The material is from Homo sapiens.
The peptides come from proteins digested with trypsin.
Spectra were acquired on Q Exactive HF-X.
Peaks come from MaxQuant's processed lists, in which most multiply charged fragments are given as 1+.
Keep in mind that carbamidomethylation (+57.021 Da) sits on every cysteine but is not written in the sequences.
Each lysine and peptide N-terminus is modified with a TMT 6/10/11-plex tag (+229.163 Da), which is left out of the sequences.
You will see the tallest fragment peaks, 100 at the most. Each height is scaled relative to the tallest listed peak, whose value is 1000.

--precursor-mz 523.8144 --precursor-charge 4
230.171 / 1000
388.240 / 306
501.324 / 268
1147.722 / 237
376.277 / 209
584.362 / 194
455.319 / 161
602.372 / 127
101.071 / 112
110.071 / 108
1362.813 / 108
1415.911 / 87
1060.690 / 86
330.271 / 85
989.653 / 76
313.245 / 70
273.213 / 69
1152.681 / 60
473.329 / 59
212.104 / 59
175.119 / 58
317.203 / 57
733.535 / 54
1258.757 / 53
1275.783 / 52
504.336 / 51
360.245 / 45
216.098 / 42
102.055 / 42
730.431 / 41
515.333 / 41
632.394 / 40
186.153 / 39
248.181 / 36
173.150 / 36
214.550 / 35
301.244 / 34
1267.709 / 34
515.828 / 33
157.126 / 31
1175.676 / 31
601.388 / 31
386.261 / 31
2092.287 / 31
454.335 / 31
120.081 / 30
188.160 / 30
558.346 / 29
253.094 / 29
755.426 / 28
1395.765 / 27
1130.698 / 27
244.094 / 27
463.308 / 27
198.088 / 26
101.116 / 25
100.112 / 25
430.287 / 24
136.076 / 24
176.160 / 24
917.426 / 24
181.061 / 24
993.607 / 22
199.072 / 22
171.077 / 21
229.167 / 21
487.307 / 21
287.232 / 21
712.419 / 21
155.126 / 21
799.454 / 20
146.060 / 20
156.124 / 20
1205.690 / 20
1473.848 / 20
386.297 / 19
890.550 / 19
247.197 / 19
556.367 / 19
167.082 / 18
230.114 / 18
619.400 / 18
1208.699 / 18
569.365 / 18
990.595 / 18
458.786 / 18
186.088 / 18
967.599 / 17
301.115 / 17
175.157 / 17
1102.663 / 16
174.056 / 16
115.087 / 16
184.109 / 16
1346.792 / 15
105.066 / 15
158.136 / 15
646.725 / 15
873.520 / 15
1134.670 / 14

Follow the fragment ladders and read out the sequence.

The precursor, m/z 523.8144 with charge state 4+, has neutral mass 2091.228 Da.

y ladder from the C-terminus, baseline water + proton = 19.018:
y1 376.277: +357.259 = K(+229.16)
y2 504.336: +128.059 = Q
y3 632.394: +128.058 = Q
y4 989.653: +357.259 = K(+229.16)
y5 1060.690: +71.037 = A
y6 1147.722: +87.032 = S
y7 1275.783: +128.061 = Q
y8 1362.813: +87.030 = S
Mass difference, last y ion to MH+: 729.42 = residues left unassigned

b series, N-terminal end first, starting from the mass of a proton (1.007):
b1 317.203: +316.196 = S with the terminal +229.16
b2 388.240: +71.037 = A
b3 501.324: +113.084 = L/I
b4 602.372: +101.048 = T
b5 730.431: +128.059 = Q

Match = SALTQSQSAKQQK, mass (calc.) = 2091.226 Da. Note that the steps do not separate L from I.

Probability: 0.99
Peak annotations:
imm. Q: 101.07
tag ion: 230.17
b1: 317.20
a2: 360.25
y1: 376.28
b2: 388.24
a3: 473.33
y2-NH3: 487.31
b3: 501.32
y2: 504.34
b4-H2O: 584.36
b4: 602.37
y3: 632.39
b5-H2O: 712.42
b5: 730.43
b6-H2O: 799.45
y4: 989.65
y5: 1060.69
y6-NH3: 1130.70
y6: 1147.72
y7-NH3: 1258.76
y7: 1275.78
y8: 1362.81
y9-NH3: 1473.85